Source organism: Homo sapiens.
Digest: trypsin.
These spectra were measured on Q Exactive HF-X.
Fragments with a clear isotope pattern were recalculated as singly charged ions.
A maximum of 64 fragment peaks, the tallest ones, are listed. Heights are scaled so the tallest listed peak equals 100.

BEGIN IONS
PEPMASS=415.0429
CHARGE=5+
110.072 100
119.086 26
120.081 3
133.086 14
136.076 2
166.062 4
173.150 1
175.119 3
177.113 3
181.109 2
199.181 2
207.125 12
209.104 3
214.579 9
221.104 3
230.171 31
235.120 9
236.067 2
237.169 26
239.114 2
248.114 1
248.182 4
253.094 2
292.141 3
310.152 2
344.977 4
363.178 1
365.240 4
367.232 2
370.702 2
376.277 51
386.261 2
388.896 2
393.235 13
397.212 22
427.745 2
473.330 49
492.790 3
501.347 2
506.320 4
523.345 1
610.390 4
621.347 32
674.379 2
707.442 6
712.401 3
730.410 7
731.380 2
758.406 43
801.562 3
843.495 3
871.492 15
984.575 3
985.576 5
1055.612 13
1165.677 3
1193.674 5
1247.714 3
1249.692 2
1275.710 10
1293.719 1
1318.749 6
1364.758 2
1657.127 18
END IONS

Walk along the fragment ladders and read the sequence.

From precursor m/z 415.0429 and charge 5+, the neutral mass comes to 2070.178 Da.

y series from the C-terminal end, starting value H2O + H+ (19.018):
y1 376.277: +357.259 = K(+229.16)
y2 473.330: +97.053 = P
y3 610.390: +137.060 = H
y4 707.442: +97.052 = P
From: last y ion; to: whole peptide (MH+); difference: 1363.74 = residues not identified by this step

The b ladder begins at 1.007 (a proton) and is read from the N-terminus:
b1 393.235: +392.228 = Y with the terminal +229.16
b2 506.320: +113.085 = L/I
b3 621.347: +115.027 = D
b4 758.406: +137.059 = H
b5 871.492: +113.086 = L/I
b6 984.575: +113.083 = L/I
b7 1055.612: +71.037 = A
b9 1293.719: +238.107 = maybe H + T; order not shown
b10 1364.758: +71.039 = A

From these steps alone: [TMT6plex]-YLDHLLA<gap 238.107>APHPK[TMT6plex]. I and L are not distinguished.

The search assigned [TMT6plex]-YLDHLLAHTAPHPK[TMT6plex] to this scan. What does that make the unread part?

238.107: HT, 238.107 by calculation
The peptide's calculated mass is 2070.178 Da.

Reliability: 99%
Fragment assignments: y1 (376.277), y2 (473.330), y2^2 (237.169), y3 (610.390), y4 (707.442), b1 (393.235), b2 (506.320), b3 (621.347), b4 (758.406), b5 (871.492), b6 (984.575), b6^2 (492.790), b7 (1055.612), b9 (1293.719), b10 (1364.758), b4-H2O^2 (370.702), b9-H2O (1275.710), a1 (365.240), a4 (730.410), a5 (843.495), AH-CO internal (181.109), PH-CO internal (207.125), AH internal (209.104), HT-H2O internal (221.104), PH internal (235.120), HT internal (239.114), DH internal (253.094), AHT-H2O internal (292.141), AHT internal (310.152), immonium H (110.072), immonium Y (136.076), cleaved tag (230.171)